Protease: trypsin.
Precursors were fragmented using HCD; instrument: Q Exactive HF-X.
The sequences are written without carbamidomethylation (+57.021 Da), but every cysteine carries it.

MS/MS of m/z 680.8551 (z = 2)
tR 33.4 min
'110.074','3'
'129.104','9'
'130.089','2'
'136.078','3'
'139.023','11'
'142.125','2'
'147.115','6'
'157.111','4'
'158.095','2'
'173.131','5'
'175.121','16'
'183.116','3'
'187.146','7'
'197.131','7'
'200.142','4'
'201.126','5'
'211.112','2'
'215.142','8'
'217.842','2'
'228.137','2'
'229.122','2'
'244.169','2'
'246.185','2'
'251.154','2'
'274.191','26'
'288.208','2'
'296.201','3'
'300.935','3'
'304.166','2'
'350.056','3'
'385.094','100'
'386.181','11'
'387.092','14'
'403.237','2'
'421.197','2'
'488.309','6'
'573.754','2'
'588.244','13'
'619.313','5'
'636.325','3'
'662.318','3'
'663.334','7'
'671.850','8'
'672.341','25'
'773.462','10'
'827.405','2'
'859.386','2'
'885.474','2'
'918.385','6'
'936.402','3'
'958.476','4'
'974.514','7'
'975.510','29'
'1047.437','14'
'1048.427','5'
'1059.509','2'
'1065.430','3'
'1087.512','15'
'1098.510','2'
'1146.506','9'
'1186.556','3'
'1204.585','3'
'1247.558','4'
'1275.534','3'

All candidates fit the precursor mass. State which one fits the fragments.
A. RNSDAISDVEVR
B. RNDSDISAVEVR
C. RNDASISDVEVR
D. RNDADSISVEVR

Chosen: B (RNDSDISAVEVR).

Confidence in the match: almost certain, 99%
Fragment matches:
975.510: y(9)
274.191: y(2)
672.341: parent-NH3 2+
175.121: y(1)
1087.512: b(10)
588.244: b(5)
386.181: b(3)
773.462: y(7)
671.850: parent-H2O 2+
958.476: b(9)
157.111: y(1)-H2O
1186.556: b(11)
1204.585: y(11)
403.237: y(3)
158.095: y(1)-NH3
421.197: b(8)-H2O 2+
859.386: b(8)